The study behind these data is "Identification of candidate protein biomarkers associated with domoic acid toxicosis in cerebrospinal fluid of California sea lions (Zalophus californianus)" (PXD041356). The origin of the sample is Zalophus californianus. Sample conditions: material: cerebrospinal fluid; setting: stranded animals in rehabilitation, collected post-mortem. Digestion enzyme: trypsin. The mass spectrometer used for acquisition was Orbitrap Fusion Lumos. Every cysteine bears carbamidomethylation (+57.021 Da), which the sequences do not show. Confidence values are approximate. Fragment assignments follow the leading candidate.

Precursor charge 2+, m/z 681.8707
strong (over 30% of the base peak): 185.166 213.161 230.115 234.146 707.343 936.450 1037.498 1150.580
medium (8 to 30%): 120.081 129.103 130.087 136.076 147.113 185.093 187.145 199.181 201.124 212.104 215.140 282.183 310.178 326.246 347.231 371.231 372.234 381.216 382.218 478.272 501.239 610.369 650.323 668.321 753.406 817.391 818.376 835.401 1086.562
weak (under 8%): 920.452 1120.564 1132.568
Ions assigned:
  213.161 b2
  185.166 a2
  1037.498 y10
  707.343 y7
  936.450 y9
  230.115 int(TQ)
  1150.580 y11
  234.146 y2
  818.376 y8-NH3
  129.103 y1-H2O
  835.401 y8
  147.113 y1
  478.272 y4
  215.140 int(LT)
  650.323 y6
  326.246 b3
  347.231 y3
  187.145 int(LT-CO)
  201.124 int(IS)
  212.104 int(TQ-H2O)
  130.087 y1-NH3
  817.391 y8-H2O
  1132.568 y11-H2O
Top candidate: VLLTTQGGDMISK
Posterior probability: 99%
Modifications: none
Calculated monoisotopic mass: 1361.7225 Da
Precursor mass error: +3.2 ppm
Intensity explained: 79%
Cleavages seen: 10 of 12
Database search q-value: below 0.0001
From protein: Cytoplasmic dynein 1 heavy chain 1 (DYNC1H1, A0A6J2B1C6)
Location: 4330-4342
Observed mass: 1361.727 Da
Order taken from the database: V1-L2, G8-D9